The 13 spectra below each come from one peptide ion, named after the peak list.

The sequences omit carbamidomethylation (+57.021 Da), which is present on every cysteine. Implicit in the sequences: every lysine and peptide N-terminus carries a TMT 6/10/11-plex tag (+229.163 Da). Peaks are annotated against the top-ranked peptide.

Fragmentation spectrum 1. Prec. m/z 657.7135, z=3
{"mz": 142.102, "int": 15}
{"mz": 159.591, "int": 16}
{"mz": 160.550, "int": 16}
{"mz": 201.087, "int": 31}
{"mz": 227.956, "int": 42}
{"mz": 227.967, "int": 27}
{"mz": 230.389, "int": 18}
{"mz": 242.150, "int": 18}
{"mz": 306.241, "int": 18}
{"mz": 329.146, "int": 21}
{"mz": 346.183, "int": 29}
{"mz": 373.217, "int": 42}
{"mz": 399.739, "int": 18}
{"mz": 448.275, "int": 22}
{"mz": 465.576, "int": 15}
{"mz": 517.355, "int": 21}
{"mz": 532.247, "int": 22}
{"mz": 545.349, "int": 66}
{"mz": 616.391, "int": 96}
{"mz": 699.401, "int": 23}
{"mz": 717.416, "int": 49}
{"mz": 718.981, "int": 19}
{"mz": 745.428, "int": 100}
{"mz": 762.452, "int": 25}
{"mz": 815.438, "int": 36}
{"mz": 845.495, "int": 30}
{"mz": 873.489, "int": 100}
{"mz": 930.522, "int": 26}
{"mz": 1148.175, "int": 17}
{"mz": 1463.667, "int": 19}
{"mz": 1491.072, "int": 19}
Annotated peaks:
346.183 y(3)
448.275 b(2)
532.247 y(5)
699.401 b(5)-18
717.416 b(5)
815.438 y(8)
930.522 b(7)
Possible sequences:
1. FAPATVNLLGLLADNGR, 0.90
Formula: C86[13C]4H148N23[15N]O25; Bonds covered: 6 of 16; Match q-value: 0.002; Order not shown by the fragments: F1-A2, P3-T5, V6-N7, G10-L12, A13-D14, N15-R17

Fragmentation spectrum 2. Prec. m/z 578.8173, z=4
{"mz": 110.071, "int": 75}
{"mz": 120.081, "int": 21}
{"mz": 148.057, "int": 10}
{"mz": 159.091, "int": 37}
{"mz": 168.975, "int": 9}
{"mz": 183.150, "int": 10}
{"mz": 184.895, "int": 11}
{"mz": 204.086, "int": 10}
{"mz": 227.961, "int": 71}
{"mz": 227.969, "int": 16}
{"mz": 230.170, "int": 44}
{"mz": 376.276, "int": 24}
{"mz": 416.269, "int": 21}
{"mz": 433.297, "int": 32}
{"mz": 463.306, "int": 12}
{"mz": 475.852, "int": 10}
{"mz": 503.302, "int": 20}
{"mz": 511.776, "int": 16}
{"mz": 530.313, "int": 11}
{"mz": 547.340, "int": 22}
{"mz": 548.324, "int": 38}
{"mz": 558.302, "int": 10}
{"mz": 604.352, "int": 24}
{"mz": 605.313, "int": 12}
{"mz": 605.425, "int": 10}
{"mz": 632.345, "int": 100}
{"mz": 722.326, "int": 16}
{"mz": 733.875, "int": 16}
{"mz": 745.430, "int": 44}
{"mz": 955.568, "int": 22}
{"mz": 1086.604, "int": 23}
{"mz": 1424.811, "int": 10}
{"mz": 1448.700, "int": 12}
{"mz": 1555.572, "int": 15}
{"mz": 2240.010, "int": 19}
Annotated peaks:
110.071 immonium H
159.091 immonium W
230.170 tag ion
376.276 y(1)
416.269 b(2)
433.297 y(2)
503.302 b(3)
530.313 y(3)-17
547.340 y(3)
604.352 a(4)
605.313 y(8)-17^2
632.345 b(4)
722.326 PIMHQD internal
733.875 b(11)^2
745.430 b(5)
955.568 b(7)
1086.604 b(8)
Possible sequences:
1. SVSELPIMHQDWLNGK, 0.99
Formula: C98[13C]8H168N24[15N]2O29S; Bonds covered: 10 of 15; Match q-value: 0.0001; Order not shown by the fragments: S1-V2, P6-I7, H9-D11, W12-L13

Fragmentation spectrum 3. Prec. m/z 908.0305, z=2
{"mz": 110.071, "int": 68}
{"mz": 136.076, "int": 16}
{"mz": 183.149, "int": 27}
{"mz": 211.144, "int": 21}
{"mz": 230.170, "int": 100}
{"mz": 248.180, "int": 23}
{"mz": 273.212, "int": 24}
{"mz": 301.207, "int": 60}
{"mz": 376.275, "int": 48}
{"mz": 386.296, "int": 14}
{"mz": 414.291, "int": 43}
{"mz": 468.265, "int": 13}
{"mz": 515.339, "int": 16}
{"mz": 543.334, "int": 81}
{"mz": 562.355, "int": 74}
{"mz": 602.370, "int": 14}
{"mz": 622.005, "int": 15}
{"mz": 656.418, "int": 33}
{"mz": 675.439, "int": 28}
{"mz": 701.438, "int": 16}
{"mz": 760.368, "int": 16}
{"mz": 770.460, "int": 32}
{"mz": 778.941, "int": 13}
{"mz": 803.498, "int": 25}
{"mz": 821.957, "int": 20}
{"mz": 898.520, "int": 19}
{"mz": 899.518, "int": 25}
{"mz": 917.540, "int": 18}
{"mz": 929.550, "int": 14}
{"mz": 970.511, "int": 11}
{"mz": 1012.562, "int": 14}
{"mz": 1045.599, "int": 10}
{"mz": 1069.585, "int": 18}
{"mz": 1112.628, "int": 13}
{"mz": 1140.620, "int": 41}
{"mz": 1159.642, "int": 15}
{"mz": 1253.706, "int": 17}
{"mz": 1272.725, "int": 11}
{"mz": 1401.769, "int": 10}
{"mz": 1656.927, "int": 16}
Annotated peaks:
230.170 tag ion
273.212 a(1)
301.207 b(1)
376.275 y(1)
386.296 a(2)
414.291 b(2)
515.339 a(3)
543.334 b(3)
562.355 y(2)
656.418 b(4)
675.439 y(3)
770.460 b(5)
803.498 y(5)
898.520 b(6)
899.518 prec-17^2
917.540 y(6)
1012.562 b(7)
1045.599 y(7)
1069.585 b(8)
1112.628 a(9)
1140.620 b(9)
1159.642 y(8)
1253.706 b(10)
1272.725 y(9)
1401.769 y(10)
Possible sequences:
1. AIELNQNGAIWK, 0.99
Formula: C77[13C]8H137N19[15N]2O22; Bonds covered: 11 of 11; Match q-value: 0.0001; Order not shown by the fragments: none

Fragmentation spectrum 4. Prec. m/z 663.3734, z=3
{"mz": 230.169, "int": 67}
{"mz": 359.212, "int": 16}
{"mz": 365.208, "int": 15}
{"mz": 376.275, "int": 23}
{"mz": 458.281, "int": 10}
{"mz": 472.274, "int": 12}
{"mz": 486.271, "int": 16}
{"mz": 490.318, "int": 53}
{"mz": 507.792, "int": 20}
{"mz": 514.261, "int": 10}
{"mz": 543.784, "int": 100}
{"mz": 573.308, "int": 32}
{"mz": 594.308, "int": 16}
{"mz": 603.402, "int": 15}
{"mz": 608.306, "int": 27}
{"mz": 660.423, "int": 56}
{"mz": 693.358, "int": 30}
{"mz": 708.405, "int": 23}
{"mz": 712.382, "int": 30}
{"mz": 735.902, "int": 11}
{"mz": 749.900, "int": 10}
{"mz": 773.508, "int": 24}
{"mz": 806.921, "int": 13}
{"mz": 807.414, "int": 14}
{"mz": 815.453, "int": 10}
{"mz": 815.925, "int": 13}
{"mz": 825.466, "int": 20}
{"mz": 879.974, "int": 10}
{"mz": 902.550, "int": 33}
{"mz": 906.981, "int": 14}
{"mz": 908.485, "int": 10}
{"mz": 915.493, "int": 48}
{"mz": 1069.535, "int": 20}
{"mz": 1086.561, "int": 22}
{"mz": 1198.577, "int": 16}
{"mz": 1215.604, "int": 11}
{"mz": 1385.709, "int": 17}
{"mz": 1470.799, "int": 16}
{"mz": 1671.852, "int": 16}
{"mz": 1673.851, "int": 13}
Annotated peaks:
230.169 tag ion
359.212 b(1)
365.208 b(4)^2
376.275 y(1)
458.281 b(2)
486.271 b(6)^2
490.318 y(2)
514.261 DRLE internal
543.784 b(7)^2
573.308 b(3)
603.402 y(3)
608.306 b(8)^2
660.423 y(4)
693.358 b(10)^2
708.405 y(10)^2
712.382 b(4)-17
749.900 b(11)^2
773.508 y(5)
806.921 b(12)^2
815.453 y(12)^2
825.466 b(5)-17
902.550 y(6)
1069.535 b(7)-17
1086.561 b(7)
1198.577 b(8)-17
1215.604 b(8)
1385.709 b(10)
Possible sequences:
1. EVDRLEDELGINK, 0.99
Formula: C80[13C]8H148N20[15N]2O29; Bonds covered: 11 of 12; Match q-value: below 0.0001; Order not shown by the fragments: L5-E6

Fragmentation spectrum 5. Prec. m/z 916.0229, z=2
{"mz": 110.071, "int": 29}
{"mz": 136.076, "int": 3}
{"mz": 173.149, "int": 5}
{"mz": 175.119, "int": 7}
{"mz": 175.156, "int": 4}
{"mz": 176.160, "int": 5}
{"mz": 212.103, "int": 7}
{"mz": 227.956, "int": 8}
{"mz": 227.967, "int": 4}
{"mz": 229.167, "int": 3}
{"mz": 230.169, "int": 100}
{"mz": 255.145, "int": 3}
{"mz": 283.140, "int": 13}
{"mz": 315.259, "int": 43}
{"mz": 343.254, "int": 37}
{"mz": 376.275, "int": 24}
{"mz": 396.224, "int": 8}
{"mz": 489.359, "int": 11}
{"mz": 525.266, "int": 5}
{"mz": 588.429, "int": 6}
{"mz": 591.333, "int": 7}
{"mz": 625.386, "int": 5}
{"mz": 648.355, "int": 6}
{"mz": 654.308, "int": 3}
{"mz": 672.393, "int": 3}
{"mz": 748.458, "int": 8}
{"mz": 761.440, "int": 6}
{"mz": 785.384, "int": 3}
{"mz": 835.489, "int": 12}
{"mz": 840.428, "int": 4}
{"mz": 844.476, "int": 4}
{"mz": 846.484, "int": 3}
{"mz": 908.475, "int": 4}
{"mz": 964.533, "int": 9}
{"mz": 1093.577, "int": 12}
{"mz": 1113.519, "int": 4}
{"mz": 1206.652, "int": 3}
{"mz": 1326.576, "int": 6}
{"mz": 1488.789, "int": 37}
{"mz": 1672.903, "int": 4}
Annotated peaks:
212.103 PGG internal
230.169 tag ion
283.140 PGGA internal
315.259 a(1)
343.254 b(1)
376.275 y(1)
396.224 PGGAI internal
489.359 y(2)
525.266 PGGAIE internal
588.429 y(3)
625.386 b(5)
748.458 y(4)
835.489 y(5)
964.533 y(6)
1093.577 y(7)
1206.652 y(8)
1488.789 y(12)
Possible sequences:
1. IPGGAIEESCVLK, 0.99
Formula: C75[13C]8H141N17[15N]2O24S; Bonds covered: 9 of 12; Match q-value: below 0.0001; Order not shown by the fragments: P2-A5

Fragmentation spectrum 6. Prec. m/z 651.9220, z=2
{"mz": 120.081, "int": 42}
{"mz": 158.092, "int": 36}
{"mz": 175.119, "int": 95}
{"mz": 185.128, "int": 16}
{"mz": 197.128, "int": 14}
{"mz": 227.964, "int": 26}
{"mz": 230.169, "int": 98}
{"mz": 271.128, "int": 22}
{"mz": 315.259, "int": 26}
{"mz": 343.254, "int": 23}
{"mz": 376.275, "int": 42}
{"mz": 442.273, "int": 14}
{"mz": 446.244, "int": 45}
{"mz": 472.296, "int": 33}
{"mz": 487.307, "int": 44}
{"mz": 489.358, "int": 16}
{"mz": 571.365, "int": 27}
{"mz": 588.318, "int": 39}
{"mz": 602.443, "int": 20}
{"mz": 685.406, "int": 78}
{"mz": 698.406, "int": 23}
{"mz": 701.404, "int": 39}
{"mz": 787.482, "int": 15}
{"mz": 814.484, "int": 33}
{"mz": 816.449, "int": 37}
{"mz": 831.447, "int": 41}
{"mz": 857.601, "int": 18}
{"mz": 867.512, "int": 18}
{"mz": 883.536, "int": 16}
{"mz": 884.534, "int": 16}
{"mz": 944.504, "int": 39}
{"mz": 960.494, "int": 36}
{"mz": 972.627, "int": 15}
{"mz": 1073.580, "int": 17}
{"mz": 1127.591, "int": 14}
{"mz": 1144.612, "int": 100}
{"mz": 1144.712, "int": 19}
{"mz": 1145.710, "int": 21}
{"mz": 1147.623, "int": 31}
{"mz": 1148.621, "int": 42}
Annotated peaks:
230.169 tag ion
376.275 y(1)
446.244 b(2)
489.358 y(2)
588.318 b(4)
602.443 y(3)
701.404 b(5)
814.484 b(6)
857.601 y(6)
972.627 y(7)
Possible sequences:
1. TDAALLLK, 0.99
Formula: C54[13C]8H109N11[15N]2O16; Bonds covered: 6 of 7; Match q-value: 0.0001; Order not shown by the fragments: none

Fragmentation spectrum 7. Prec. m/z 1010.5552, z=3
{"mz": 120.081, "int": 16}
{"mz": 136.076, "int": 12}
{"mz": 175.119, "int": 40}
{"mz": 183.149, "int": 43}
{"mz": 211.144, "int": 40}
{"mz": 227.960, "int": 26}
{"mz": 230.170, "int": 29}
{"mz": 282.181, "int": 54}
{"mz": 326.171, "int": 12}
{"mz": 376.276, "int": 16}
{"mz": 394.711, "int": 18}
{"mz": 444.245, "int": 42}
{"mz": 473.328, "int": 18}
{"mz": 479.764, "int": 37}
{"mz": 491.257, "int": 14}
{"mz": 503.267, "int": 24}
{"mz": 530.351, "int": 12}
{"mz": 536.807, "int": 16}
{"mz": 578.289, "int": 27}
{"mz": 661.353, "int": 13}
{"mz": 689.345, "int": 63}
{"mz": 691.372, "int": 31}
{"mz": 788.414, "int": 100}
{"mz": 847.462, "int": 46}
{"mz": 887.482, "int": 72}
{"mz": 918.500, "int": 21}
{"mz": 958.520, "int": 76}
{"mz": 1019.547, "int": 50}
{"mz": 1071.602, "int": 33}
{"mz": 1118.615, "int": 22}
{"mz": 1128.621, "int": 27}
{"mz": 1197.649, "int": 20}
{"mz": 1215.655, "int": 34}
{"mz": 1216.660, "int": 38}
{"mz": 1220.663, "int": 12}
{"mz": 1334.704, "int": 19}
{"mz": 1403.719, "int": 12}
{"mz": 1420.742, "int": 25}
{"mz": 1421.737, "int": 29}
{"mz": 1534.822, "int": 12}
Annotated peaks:
175.119 y(1)
183.149 PL-28 internal
211.144 PL internal
230.170 tag ion
282.181 PLA internal
491.257 y(4)
503.267 b(3)
578.289 y(5)
661.353 a(4)
689.345 b(4)
691.372 y(6)
788.414 b(5)
847.462 y(8)
887.482 b(6)
918.500 y(9)
958.520 b(7)
1019.547 y(10)
1071.602 b(8)
1118.615 y(11)
1128.621 b(9)
1197.649 b(10)-18
1215.655 b(10)
1216.660 b(10) isotope
1403.719 y(14)-17
1420.742 y(14)
1421.737 y(14) isotope
Possible sequences:
1. SGEWVVALGSPLALSNTVTAGVISSTQR, 0.99
Formula: C130[13C]4H222N35[15N]O43; Bonds covered: 17 of 27; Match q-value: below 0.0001; Order not shown by the fragments: S1-E3, P11-L14, S15-T17, G21-V22, S25-Q27

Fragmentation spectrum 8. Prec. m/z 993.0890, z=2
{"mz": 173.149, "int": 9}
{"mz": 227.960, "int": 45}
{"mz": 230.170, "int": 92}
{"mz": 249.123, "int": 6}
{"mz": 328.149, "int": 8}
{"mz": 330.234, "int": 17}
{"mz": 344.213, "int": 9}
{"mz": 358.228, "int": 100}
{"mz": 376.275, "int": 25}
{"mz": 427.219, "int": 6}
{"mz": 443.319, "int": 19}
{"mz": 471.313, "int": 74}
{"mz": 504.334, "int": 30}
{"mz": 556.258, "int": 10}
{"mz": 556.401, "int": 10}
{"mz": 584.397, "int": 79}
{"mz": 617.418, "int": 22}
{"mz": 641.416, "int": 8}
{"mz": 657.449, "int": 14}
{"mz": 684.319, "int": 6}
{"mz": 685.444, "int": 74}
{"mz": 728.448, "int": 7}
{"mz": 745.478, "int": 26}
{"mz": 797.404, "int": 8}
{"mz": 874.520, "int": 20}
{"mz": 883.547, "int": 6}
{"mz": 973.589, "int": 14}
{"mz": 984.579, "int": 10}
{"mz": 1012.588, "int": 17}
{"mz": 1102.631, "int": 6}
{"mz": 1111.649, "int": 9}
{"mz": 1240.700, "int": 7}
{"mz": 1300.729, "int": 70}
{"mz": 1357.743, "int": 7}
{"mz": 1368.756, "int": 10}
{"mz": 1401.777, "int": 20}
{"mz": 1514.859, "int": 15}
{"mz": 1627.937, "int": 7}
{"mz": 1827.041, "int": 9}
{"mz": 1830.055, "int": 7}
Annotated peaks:
230.170 tag ion
328.149 PTE internal
330.234 a(1)
358.228 b(1)
376.275 y(1)
427.219 PTEV internal
443.319 a(2)
471.313 b(2)
504.334 y(2)
556.258 PTEVE internal
556.401 a(3)
584.397 b(3)
617.418 y(3)
657.449 a(4)
684.319 PTEVEQ internal
685.444 b(4)
728.448 y(4)-17
745.478 y(4)
874.520 y(5)
883.547 b(6)
973.589 y(6)
984.579 prec-17^2
1012.588 b(7)
1102.631 y(7)
1111.649 b(8)
1240.700 b(9)
1300.729 y(9)
1368.756 b(10)
1401.777 y(10)
1514.859 y(11)
1627.937 y(12)
Possible sequences:
1. QILTPTEVEQLQK, 0.99
Formula: C83[13C]8H155N19[15N]2O27; Bonds covered: 11 of 12; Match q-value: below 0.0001; Order not shown by the fragments: P5-T6

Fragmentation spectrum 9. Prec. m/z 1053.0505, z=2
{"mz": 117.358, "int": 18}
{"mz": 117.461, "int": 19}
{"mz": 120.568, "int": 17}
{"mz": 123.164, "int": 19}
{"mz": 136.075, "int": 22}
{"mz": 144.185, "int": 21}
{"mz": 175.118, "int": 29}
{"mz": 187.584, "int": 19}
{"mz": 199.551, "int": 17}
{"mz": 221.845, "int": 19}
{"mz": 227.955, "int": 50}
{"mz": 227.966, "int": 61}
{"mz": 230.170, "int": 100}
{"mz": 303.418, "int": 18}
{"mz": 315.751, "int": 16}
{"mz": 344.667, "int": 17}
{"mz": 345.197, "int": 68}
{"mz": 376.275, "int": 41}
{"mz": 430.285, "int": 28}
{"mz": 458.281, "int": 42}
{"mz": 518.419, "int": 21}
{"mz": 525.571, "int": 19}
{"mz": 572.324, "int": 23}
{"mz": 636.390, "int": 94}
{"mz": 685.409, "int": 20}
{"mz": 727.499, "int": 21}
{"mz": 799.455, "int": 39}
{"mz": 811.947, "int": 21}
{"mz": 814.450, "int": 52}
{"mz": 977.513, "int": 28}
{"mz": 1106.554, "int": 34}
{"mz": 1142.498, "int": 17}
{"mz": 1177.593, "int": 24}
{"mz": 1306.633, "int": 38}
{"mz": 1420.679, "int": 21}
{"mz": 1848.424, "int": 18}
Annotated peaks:
136.075 immonium Y
230.170 tag ion
345.197 b(1)
376.275 y(1)
430.285 a(2)
458.281 b(2)
572.324 b(4)
636.390 y(3)
685.409 b(5)
799.455 y(4)
814.450 b(6)
977.513 b(7)
1106.554 b(8)
1177.593 b(9)
1306.633 b(10)
1420.679 y(9)
Possible sequences:
1. DIGGLEYEAEYPYK, 0.99
Formula: C92[13C]8H147N17[15N]2O30; Bonds covered: 11 of 13; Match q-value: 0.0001; Order not shown by the fragments: P12-Y13

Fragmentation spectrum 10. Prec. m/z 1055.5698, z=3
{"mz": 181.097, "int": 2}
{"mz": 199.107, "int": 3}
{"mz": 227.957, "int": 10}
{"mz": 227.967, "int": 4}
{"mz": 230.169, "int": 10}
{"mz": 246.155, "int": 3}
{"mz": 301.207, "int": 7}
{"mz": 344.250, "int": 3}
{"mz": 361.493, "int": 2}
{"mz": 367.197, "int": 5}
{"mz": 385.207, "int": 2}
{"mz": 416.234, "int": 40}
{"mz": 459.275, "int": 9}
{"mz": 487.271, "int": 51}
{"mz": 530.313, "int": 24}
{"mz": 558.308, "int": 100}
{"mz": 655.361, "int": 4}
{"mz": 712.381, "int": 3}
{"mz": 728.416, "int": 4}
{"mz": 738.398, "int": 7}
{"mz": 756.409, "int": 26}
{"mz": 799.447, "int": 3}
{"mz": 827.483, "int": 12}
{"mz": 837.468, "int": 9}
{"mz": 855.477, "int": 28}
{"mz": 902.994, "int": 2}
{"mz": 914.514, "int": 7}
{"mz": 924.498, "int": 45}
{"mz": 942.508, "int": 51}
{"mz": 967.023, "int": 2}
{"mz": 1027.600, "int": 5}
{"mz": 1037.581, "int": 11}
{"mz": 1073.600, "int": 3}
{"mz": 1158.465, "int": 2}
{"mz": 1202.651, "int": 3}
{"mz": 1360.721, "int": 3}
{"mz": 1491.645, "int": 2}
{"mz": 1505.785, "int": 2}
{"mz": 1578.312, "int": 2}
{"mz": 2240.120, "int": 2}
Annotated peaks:
230.169 tag ion
246.155 y(2)
301.207 b(1)
530.313 a(3)
558.308 b(3)
799.447 b(5)
902.994 b(12)^2
967.023 b(13)^2
1360.721 y(12)
Possible sequences:
1. AEQQLAYEGLKDQVLSWLASTEAR, 0.90
Formula: C135[13C]8H228N34[15N]2O44; Bonds covered: 6 of 23; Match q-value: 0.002; Order not shown by the fragments: E2-Q3, Q4-L5, A6-D12, V14-E22, A23-R24

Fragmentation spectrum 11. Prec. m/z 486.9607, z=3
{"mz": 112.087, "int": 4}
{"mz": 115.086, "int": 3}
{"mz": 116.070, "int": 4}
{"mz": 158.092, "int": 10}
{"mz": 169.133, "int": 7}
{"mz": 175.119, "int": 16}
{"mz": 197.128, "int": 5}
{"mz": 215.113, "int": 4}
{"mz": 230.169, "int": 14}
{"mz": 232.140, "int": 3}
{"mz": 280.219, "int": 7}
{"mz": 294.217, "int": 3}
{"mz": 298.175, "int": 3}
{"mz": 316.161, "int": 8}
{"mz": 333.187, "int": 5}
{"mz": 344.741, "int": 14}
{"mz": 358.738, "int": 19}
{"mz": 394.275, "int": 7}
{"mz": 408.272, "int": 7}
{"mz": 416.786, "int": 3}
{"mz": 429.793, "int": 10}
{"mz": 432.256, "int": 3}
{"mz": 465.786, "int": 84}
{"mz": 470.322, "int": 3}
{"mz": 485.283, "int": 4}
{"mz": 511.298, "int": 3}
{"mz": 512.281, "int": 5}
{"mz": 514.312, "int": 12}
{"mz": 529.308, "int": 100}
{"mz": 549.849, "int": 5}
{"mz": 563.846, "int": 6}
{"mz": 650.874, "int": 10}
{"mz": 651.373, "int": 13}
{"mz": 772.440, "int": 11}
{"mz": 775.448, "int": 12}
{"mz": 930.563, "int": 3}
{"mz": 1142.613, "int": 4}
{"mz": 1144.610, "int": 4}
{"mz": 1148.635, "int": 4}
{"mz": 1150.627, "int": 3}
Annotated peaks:
112.087 immonium R-17
158.092 y(1)-17
169.133 PV-28 internal
175.119 y(1)
197.128 PV internal
215.113 y(2)-17
230.169 tag ion
232.140 y(2)
294.217 b(1)^2
298.175 PVT internal
316.161 y(3)-17
333.187 y(3)
358.738 b(2)^2
408.272 b(3)^2
432.256 y(4)
465.786 b(4)^2
511.298 y(5)-18
512.281 y(5)-17
514.312 b(5)^2
529.308 y(5)
563.846 b(6)^2
930.563 b(4)
Possible sequences:
1. KEVDPVTGR, 0.99
Formula: C58[13C]8H113N15[15N]2O19; Bonds covered: 8 of 8; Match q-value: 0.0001; Order not shown by the fragments: none

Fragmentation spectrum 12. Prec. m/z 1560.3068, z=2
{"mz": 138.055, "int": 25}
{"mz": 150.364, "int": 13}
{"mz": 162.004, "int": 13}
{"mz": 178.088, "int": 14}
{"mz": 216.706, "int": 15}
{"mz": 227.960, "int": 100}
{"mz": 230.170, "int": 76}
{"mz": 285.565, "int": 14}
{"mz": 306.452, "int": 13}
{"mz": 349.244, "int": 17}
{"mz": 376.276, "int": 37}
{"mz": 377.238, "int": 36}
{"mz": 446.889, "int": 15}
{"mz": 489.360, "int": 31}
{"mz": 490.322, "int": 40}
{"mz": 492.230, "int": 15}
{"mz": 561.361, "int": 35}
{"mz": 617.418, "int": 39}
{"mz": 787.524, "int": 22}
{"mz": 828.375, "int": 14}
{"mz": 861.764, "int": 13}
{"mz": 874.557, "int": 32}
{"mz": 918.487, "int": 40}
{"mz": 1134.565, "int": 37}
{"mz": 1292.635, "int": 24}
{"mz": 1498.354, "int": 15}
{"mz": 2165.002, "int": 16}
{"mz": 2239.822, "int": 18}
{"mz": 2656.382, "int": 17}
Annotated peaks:
230.170 tag ion
349.244 a(1)
376.276 y(1)
377.238 b(1)
489.360 y(2)
490.322 b(2)
561.361 b(3)
617.418 y(3)
787.524 y(5)
874.557 y(6)
918.487 b(6)
1134.565 b(8)
1292.635 b(10)
Possible sequences:
1. FLANQDTDGTYAYDIEQASGIQIK, 0.90
Formula: C133[13C]8H217N31[15N]2O46; Bonds covered: 11 of 23; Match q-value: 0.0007; Order not shown by the fragments: N4-D6, T7-D8, G9-T10, Y11-A18, G20-I21

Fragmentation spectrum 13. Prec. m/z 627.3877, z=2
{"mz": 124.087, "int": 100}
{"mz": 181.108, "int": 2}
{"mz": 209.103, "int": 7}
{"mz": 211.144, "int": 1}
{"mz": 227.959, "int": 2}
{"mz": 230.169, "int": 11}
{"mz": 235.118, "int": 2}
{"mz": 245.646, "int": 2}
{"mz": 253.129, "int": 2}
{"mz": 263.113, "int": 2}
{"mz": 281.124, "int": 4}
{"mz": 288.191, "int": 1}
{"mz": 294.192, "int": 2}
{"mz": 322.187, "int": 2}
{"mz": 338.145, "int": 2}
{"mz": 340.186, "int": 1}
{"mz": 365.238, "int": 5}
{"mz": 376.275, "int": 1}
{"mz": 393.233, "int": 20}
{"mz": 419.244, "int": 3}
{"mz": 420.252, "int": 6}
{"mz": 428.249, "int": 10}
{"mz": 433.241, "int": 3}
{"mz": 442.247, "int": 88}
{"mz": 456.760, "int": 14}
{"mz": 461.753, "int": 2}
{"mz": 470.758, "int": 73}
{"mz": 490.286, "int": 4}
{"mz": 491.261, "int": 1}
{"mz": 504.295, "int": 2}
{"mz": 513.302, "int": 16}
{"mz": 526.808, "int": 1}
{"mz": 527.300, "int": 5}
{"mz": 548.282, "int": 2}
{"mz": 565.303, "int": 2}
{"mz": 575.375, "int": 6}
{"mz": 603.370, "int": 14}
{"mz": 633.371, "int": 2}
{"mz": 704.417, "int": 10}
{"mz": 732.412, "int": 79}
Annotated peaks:
230.169 tag ion
376.275 y(1)
565.303 b(3)
Possible sequences:
1. GMFISIK, 0.90
Formula: C53[13C]8H102N10[15N]2O13S; Bonds covered: 2 of 6; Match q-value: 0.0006; Order not shown by the fragments: G1-F3, I4-I6

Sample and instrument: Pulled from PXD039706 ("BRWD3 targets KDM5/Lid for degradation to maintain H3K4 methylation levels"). Organism(s): Drosophila melanogaster. The sample: material: embryos; time: 18-24 h after egg laying; extract: anti-HA immunoprecipitation; mixed conditions: BRWD3-HA IP and Oregon-R control IP, 3 replicates each. For digestion, trypsin was used. Instrument used: Orbitrap Fusion. Fragmentation used: HCD.